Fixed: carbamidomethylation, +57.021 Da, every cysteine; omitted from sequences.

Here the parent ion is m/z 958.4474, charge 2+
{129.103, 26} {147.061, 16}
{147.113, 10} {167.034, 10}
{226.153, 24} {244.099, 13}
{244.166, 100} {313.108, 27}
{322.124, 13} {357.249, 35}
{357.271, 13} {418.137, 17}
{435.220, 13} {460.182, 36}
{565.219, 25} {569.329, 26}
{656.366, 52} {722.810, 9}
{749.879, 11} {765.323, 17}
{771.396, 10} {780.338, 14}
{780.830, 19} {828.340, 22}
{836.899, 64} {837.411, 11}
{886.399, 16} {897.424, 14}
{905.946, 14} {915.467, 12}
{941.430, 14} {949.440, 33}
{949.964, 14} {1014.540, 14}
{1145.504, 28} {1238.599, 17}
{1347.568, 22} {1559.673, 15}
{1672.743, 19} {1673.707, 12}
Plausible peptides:
- NE(me)CFLSHKDDSPDLPK (90%)
Chemical formula: C82H126N22O29S
Theoretical neutral mass: 1914.8782 Da
Precursor mass error: +1.1 ppm
Protein match: Albumin (ALB, P02769)
Neutral mass: 1914.880 Da
Residues the ladder does not order: N1-C3, F4-L5, H7-D9
Peak assignments: 244.166 [y2] | 656.366 [y6] | 357.249 [y3] | 949.440 [prec-H2O(2+)] | 1145.504 [b9] | 129.103 [y1-H2O] | 569.329 [y5] | 226.153 [y2-H2O] | 1347.568 [b11] | 1672.743 [b14] | 418.137 [b3] | 765.323 [b6] | 1238.599 [y11] | 749.879 [y13(2+)] | 771.396 [y7] | 147.113 [y1] | 722.810 [b12(2+)]

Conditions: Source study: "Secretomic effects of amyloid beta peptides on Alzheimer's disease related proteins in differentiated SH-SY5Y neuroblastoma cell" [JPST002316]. This one is from Homo sapiens. Sample conditions: strain: SH-SY5Y; material: culture medium (secretome); differentiation: retinoic acid and BDNF; dose: 100 µg/mL; medium: DMEM with 10% FBS; method: nanoLC ZenoTOF 7600 DDA. The digesting enzyme was trypsin. Dissociation method: HCD.